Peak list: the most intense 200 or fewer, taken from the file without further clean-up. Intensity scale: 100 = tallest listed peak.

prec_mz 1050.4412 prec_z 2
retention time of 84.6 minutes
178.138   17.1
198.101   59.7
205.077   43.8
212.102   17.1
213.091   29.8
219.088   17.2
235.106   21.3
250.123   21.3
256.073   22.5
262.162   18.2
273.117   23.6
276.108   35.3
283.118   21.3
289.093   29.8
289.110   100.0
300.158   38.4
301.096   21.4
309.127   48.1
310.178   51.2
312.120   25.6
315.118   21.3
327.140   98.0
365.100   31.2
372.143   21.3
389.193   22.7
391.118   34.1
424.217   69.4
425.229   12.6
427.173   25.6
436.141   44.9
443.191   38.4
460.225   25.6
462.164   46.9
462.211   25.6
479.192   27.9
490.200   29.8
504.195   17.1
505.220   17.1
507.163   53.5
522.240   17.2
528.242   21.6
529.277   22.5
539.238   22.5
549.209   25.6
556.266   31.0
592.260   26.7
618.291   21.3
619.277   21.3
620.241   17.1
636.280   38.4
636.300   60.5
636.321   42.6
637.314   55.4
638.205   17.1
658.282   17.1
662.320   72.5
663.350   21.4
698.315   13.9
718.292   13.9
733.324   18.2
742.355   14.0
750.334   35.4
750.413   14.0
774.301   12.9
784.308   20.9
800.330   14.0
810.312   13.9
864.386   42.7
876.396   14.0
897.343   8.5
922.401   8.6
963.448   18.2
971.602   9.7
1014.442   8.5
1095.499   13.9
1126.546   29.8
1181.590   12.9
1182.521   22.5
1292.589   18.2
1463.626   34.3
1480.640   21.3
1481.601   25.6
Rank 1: AC[+57.0215]GM[+15.9949]AIGNQSMVNNPDNYK, 99%
Modifications: carbamidomethylation on C2 and oxidation on M4
Precursor mass error: -9.1 ppm
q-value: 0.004
Order not fixed by the main ion series: A1-G3, M4-A5, G7-M11, Y18-K19
Peak identities: [(424.217, "y3+"), (636.300, "y5+"), (507.163, "b5+"), (310.178, "y2+"), (864.386, "y7+"), (750.334, "y6+"), (1463.626, "y13-NH3+"), (289.093, "b3+"), (539.238, "y4+"), (618.291, "y5-H2O+"), (619.277, "y5-NH3+"), (1480.640, "y13+"), (733.324, "y6-NH3+"), (963.448, "y8+"), (620.241, "b6+"), (774.301, "b8-NH3+")]

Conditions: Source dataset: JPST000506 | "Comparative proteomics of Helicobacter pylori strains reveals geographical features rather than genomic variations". Sample details: organism: Helicobacter pylori. Proteolysis: trypsin.